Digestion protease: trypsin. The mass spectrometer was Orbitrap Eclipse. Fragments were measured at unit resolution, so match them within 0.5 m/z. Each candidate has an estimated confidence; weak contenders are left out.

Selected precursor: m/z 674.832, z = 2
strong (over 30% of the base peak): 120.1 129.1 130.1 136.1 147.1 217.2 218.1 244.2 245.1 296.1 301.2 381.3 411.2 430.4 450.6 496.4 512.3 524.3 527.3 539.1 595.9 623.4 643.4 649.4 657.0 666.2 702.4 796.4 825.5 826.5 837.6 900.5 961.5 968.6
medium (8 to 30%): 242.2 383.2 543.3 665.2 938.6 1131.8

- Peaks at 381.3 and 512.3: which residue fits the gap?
  The distance between the peaks is 131.0, which fits the residue mass of methionine (M), 131.0.

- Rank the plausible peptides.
  GTDHIVVDMYAK - almost certain, 99%

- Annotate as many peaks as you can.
  147.1 -> y1+, 218.1 -> y2+, 381.3 -> y3+, 512.3 -> y4+, 825.5 -> y7+, 938.6 -> y8+, 595.9 -> y10++, 411.2 -> b4+, 524.3 -> b5+, 623.4 -> b6+, 837.6 -> b8+, 968.6 -> b9+, 1131.8 -> b10+, 129.1 -> y1-H2O+, 383.2 -> a4+, 666.2 -> precursor-H2O++, 136.1 -> immonium Y, 826.5 -> y7+ isotope